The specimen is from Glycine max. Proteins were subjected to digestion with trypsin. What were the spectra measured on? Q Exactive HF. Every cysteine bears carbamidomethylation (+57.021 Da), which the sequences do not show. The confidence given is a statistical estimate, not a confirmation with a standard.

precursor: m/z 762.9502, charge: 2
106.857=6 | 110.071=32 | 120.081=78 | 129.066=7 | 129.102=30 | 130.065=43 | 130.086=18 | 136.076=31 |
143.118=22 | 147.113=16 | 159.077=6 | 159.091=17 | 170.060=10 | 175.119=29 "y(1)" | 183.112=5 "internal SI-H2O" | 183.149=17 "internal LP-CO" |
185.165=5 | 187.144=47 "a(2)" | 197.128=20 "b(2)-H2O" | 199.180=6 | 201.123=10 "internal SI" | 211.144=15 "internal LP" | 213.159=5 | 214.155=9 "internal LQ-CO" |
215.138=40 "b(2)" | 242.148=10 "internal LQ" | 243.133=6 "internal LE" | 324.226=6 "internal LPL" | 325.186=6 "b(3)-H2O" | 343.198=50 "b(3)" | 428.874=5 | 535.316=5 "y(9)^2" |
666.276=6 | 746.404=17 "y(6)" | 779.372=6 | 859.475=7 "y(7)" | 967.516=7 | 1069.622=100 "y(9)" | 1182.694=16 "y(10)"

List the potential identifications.
TLQLPLLLESIER
Est. probability: 0.99
Other contenders: none in contention

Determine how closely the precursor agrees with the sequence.
theoretical_mz=762.9534; error=-4.2 ppm.

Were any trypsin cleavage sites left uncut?
None.

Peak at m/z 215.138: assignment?
The identity of the m/z 215.138 peak is b(2): the first 2 residues (TL), charge 1+.